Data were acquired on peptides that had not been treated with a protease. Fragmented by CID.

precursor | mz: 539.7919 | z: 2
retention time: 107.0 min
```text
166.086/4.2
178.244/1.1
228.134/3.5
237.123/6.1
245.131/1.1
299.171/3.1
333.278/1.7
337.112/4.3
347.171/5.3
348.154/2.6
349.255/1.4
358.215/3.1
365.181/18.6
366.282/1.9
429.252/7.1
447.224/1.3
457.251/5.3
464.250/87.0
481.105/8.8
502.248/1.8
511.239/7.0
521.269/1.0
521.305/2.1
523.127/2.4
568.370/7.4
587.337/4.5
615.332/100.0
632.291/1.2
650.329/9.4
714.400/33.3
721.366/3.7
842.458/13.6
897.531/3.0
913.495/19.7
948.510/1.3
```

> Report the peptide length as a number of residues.
9 residues long.

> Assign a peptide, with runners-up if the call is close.
MLLAWVQAF (99%)

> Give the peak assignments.
166.086 y1; 228.134 internal-VQ; 237.123 y2; 245.131 b2; 299.171 internal-VQA; 347.171 y3-H2O; 348.154 y3-NH3; 358.215 b3; 365.181 y3; 429.252 b4; 447.224 y4-NH3; 464.250 y4; 587.337 a5; 615.332 b5; 650.329 y5; 714.400 b6; 721.366 y6; 842.458 b7; 913.495 b8

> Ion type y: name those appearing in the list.
y1, y2, y3, y4, y5 and y6.